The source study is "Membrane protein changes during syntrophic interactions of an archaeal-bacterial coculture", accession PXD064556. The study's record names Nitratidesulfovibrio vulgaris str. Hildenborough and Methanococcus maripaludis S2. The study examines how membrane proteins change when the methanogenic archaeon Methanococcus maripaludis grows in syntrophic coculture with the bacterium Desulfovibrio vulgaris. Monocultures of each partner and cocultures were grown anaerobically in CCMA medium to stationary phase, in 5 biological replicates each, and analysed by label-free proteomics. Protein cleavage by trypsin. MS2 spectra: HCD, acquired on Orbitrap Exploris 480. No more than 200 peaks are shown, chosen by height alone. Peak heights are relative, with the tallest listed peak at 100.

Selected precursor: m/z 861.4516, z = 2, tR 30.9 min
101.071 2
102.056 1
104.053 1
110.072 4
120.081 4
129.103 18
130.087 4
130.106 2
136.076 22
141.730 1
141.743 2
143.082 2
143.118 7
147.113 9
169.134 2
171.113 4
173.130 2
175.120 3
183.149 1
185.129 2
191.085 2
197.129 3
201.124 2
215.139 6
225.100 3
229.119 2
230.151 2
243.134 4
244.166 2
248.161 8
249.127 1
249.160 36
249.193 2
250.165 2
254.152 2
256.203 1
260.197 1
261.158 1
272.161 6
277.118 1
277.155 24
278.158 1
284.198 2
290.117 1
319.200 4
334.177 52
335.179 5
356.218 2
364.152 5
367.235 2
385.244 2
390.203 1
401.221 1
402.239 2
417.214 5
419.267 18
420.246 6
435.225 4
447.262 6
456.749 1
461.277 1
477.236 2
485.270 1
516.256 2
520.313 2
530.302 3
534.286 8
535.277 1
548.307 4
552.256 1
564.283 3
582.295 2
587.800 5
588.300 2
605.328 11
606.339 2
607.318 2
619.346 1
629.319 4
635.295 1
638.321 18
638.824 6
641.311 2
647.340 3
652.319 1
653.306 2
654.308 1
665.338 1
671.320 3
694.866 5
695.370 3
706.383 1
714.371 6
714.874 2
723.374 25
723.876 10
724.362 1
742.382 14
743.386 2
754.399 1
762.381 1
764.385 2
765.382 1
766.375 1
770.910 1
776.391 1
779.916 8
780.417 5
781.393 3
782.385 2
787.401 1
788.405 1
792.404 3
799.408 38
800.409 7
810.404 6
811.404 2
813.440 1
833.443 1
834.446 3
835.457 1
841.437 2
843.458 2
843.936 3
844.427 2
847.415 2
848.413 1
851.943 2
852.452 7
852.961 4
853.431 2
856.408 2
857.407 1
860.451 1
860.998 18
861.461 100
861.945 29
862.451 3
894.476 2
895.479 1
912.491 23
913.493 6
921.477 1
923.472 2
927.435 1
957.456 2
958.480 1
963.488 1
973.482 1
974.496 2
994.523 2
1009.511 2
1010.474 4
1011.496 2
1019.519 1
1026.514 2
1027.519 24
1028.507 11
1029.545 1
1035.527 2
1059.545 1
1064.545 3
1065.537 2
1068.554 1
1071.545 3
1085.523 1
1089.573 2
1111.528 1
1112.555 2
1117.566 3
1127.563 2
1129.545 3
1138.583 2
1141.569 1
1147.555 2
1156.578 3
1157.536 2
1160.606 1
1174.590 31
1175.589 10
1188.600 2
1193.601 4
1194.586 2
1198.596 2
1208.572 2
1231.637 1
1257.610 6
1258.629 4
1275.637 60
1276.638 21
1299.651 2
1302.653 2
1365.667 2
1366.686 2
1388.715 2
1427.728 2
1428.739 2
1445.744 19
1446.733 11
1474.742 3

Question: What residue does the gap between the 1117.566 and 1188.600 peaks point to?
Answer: Peak-to-peak difference 71.034; matches alanine (A), residue mass 71.037.

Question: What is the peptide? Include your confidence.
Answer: YLGITFDIGHANTATK
Confidence: 99%

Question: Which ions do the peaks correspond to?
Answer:
- imm(H), 110.072
- imm(F), 120.081
- y1-H2O, 129.103
- y1-NH3, 130.087
- y1-H2O isotope, 130.106
- imm(Y), 136.076
- internal LG-CO, 143.118
- y1, 147.113
- internal LG, 171.113
- internal IT-H2O, 197.129
- internal DI-CO, 201.124
- internal IT, 215.139
- internal DI, 229.119
- y2-H2O, 230.151
- y2, 248.161
- a2, 249.160
- a2 isotope, 250.165
- internal GIT-H2O, 254.152
- internal GIT, 272.161
- b2, 277.155
- b2 isotope, 278.158
- internal LGI, 284.198
- y3, 319.200
- b3, 334.177
- b3 isotope, 335.179
- internal TFD, 364.152
- internal LGIT, 385.244
- y4-H2O, 402.239
- a4, 419.267
- y4, 420.246
- b4, 447.262
- y9(2+), 456.749
- internal ITFD, 477.236
- a5, 520.313
- b5-H2O, 530.302
- y5, 534.286
- b5, 548.307
- y11(2+), 587.800
- y11(2+) isotope, 588.300
- y6, 605.328
- y12-H2O(2+), 629.319
- y12(2+), 638.321
- y12(2+) isotope, 638.824
- y13(2+), 694.866
- y13(2+) isotope, 695.370
- y14-H2O(2+), 714.371
- y14-H2O(2+) isotope, 714.874
- y14(2+), 723.374
- y14(2+) isotope, 723.876
- y7, 742.382
- y7 isotope, 743.386
- y15-H2O(2+), 770.910
- y15(2+), 779.916
- y15(2+) isotope, 780.417
- y8-H2O, 781.393
- y8-NH3, 782.385
- y8, 799.408
- y8 isotope, 800.409
- b7, 810.404
- b7 isotope, 811.404
- prec-H2O(2+), 852.452
- prec-H2O(2+) isotope, 852.961
- y9-H2O, 894.476
- y9-H2O isotope, 895.479
- y9, 912.491
- y9 isotope, 913.493
- y10-H2O, 1009.511
- y10, 1027.519
- a10, 1089.573
- b10, 1117.566
- y11-H2O, 1156.578
- a11, 1160.606
- y11, 1174.590
- y11 isotope, 1175.589
- b11, 1188.600
- y12, 1275.637
- y12 isotope, 1276.638
- b12, 1302.653
- y13, 1388.715
- y14-H2O, 1427.728
- y14-H2O isotope, 1428.739
- y14, 1445.744
- a14, 1446.733
- b14, 1474.742

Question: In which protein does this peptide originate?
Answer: AP endonuclease, family 2 (MMP1549, Q6LX05, Methanococcus maripaludis), residues 170 to 185.

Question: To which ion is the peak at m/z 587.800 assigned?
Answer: m/z 587.800: y11(2+), the last 11 residues (FDIGHANTATK), charge 2+.